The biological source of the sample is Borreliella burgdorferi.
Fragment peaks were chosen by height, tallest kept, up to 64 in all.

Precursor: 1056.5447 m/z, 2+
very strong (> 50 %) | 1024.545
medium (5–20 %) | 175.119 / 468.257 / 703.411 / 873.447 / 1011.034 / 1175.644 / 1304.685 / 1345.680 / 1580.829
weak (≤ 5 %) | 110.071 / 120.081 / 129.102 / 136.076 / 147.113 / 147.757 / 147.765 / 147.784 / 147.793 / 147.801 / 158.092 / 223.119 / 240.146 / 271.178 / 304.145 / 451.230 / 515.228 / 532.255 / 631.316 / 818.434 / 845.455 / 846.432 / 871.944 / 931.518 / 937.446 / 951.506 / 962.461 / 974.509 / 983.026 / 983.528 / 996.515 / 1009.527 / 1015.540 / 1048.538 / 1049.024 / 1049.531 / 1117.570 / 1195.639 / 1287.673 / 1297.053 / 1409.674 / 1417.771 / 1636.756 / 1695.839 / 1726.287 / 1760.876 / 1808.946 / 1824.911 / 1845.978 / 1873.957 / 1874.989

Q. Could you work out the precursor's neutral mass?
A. Neutral mass = 2 × (m/z − 1.00728) = 2111.075 Da.

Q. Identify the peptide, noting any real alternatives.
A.
#1 M[+15.9949]RIDYIEPFLDAASSVLR - 0.99

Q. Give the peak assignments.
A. 1024.545 is prec-CH4SO++ | 1175.644 is y11 | 703.411 is y7 | 1580.829 is y14 | 1345.680 is b11-CH4SO | 468.257 is b4-CH4SO | 873.447 is b7-CH4SO | 175.119 is y1 | 1304.685 is y12 | 532.255 is b4 | 120.081 is immonium F | 937.446 is b7 | 1417.771 is y13 | 1808.946 is y16 | 136.076 is immonium Y | 983.528 is y17++ isotope | 271.178 is y2-NH3 | 1760.876 is b16-CH4SO | 1409.674 is b11 | 983.026 is y17++ | 1117.570 is b9-CH4SO | 1874.989 is b17-CH4SO isotope | 304.145 is b2 | 515.228 is b4-NH3 | 1873.957 is b17-CH4SO | 158.092 is y1-NH3 | 974.509 is y17-NH3++ | 818.434 is y8 | 240.146 is b2-CH4SO | 931.518 is y9 | 631.316 is b5-CH4SO

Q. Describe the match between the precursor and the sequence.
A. Referenced to the computed m/z of 1056.5433, the error is +1.3 ppm.

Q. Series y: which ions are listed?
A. y1, y7, y8, y9, y11, y12, y13, y14, y16 and y17.